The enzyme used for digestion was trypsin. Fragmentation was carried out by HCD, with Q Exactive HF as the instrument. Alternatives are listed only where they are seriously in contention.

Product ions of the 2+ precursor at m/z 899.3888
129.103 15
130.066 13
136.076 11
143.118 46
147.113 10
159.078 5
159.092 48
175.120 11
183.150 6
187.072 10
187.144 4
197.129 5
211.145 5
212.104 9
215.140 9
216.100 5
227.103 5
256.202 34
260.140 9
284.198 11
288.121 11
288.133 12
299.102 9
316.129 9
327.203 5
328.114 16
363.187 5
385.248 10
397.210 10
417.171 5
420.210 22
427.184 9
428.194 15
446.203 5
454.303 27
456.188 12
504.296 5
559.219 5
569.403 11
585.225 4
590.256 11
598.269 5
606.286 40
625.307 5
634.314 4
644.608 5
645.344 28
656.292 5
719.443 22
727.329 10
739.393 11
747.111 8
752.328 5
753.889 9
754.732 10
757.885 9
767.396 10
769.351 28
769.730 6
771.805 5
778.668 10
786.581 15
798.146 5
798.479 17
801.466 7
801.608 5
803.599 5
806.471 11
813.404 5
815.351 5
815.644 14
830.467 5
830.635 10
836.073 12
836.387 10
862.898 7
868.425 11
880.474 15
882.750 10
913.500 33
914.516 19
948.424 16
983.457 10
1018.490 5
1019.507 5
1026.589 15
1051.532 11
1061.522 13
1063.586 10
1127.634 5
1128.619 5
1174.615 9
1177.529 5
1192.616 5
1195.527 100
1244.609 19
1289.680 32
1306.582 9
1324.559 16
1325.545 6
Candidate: ADTWEPDDVYWGSEK
Confidence: secure, 99%
Modified residues: none
Calculated monoisotopic mass: 1796.7530 Da
Mass error: +5.6 ppm
Backbone bonds with an ion: 11 of 14
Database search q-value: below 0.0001
Stretches of unproven order: A1-D2, P6-D7, S13-E14
Annotated peaks: [(129.103, "y1-H2O"), (136.076, "immonium Y"), (147.113, "y1"), (159.078, "a2"), (159.092, "immonium W"), (187.072, "b2"), (288.121, "b3"), (328.114, "internal PDD"), (363.187, "y3"), (420.210, "y4"), (427.184, "internal PDDV"), (456.188, "b4-H2O"), (585.225, "b5-H2O"), (598.269, "y10++"), (606.286, "y5"), (752.328, "y6-NH3"), (769.351, "y6"), (868.425, "y7"), (983.457, "y8"), (1177.529, "y10-H2O"), (1195.527, "y10"), (1306.582, "y11-H2O"), (1324.559, "y11")]